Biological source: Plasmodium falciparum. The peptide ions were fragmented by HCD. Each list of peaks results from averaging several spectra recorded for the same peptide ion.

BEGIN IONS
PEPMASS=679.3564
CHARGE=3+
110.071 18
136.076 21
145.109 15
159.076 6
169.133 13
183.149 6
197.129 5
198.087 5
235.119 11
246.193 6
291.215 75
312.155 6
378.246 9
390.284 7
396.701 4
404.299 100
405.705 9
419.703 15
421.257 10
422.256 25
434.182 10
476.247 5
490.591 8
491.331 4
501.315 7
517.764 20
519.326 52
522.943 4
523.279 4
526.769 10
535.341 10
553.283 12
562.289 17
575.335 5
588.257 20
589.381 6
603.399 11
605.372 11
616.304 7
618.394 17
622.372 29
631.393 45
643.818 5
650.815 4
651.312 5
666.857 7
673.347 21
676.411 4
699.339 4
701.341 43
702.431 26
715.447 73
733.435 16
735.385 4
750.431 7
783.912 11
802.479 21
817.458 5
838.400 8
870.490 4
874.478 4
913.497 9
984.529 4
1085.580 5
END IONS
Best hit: [+144.1021]-EC[+57.0215]PGLHITAYQSIMK[+144.1021]
Assignment confidence: 0.99
Chemical formula: C84[13C]6H146N22[15N]2O25S2; Calculated mass: 2035.0474 Da; Order taken from the database: E1-C2, P3-G4
Peak annotations:
- 110.071: imm(H)
- 136.076: imm(Y)
- 145.109: cleaved tag
- 291.215: y1
- 419.703: b6²⁺
- 421.257: GLHI internal
- 422.256: y2
- 434.182: b2
- 476.247: b7²⁺
- 517.764: b8-H2O²⁺
- 526.769: b8²⁺
- 535.341: y3
- 553.283: b9-H2O²⁺
- 562.289: b9²⁺
- 588.257: b4
- 622.372: y4
- 643.818: b10²⁺
- 673.347: precursor-H2O³⁺
- 699.339: b11-NH3²⁺
- 701.341: b5
- 750.431: y5
- 838.400: b6
- 913.497: y6
- 984.529: y7
- 1085.580: y8